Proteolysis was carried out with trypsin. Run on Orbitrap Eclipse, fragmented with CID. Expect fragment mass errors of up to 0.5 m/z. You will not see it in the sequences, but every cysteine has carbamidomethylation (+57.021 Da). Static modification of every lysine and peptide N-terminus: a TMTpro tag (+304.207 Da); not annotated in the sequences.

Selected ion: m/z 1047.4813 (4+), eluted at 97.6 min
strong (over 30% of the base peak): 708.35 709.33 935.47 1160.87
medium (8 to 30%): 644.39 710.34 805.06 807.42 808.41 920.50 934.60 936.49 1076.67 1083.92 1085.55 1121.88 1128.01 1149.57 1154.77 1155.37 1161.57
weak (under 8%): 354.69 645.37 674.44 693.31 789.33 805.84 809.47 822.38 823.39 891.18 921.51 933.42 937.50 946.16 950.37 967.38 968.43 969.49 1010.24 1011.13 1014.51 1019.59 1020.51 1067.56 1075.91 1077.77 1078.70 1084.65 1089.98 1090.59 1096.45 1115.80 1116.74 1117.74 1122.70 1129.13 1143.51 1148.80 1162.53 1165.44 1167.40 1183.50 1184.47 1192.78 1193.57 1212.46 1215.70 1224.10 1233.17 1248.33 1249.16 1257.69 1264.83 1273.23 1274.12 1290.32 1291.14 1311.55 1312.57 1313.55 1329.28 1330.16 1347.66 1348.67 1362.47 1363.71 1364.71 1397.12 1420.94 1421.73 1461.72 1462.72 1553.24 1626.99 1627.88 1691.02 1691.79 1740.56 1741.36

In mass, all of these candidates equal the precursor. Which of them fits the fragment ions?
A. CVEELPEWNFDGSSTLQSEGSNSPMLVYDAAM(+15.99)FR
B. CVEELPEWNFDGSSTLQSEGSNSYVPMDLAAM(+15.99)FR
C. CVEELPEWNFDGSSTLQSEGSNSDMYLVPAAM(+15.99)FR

Choose C, CVEELPEWNFDGSSTLQSEGSNSDMYLVPAAM(+15.99)FR. Count of matched b and y ions: 17 for A, 18 for B and 21 for C.

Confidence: 0.99
Explained peaks:
- y6, 708.35
- y6 2+, 354.69
- y7, 807.42
- y8, 920.50
- y21 2+, 1160.87
- y25 2+, 1363.71
- b3, 693.31
- b4, 822.38
- b5, 935.47
- b7, 1161.57
- b8, 1347.66
- b9, 1461.72
- b10 2+, 805.06
- b13 2+, 934.60
- b6-H2O, 1014.51
- y6 isotope, 709.33
- y7 isotope, 808.41
- b4 isotope, 823.39
- y8 isotope, 921.51
- b5 isotope, 936.49
- b7 isotope, 1162.53
- b8 isotope, 1348.67
- b9 isotope, 1462.72